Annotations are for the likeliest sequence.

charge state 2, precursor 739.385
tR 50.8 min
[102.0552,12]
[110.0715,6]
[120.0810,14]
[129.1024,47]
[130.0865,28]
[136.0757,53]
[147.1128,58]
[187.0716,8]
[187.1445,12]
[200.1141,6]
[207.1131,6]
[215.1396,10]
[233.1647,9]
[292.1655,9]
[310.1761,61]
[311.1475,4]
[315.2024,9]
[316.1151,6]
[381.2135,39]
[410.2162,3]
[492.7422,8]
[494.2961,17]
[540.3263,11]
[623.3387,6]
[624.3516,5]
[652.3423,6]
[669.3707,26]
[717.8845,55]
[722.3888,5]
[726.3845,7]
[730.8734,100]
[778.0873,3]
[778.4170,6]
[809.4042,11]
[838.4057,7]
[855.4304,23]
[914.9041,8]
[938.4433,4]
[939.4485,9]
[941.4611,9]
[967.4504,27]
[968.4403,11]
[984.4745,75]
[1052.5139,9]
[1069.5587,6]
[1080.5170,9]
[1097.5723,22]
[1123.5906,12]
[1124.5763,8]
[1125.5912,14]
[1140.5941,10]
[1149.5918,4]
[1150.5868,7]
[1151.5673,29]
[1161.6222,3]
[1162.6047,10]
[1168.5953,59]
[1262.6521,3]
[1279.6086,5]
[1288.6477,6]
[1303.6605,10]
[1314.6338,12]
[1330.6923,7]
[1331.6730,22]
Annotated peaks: y1 = 147.1128; y2 = 310.1761; y3 = 381.2135; y4 = 494.2961; y5 = 623.3387; y7 = 809.4042; y8 = 938.4433; y10 = 1150.5868; b1 = 200.1141; b4 = 540.3263; b5 = 669.3707; b6 = 726.3845; b7 = 855.4304; b8 = 984.4745; b8++ = 492.7422; b9 = 1097.5723; b10 = 1168.5953; b11 = 1331.6730; y1-H2O = 129.1024; y1-NH3 = 130.0865; y2-H2O = 292.1655; b2-NH3 = 311.1475; b3-NH3 = 410.2162; b5-NH3 = 652.3423; b7-NH3 = 838.4057; b8-NH3 = 967.4504; b10-NH3 = 1151.5673; b11-NH3 = 1314.6338; a9 = 1069.5587; a10 = 1140.5941; a11 = 1303.6605; prec-NH3++ = 730.8734; EG internal = 187.0716; EGE internal = 316.1151; Imm-E = 102.0552; Imm-Y = 136.0757
Assignment: [Carbamyl]-RQVLEGEEIAYK
Posterior probability: 99%
Other contenders: none
Matched intensity: 76%
Backbone bonds with an ion: 10 of 11
Taxon: Homo sapiens
Measured neutral mass: 1476.755 Da

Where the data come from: Taxonomy: Homo sapiens. Proteolysis: trypsin. Fragmentation | HCD.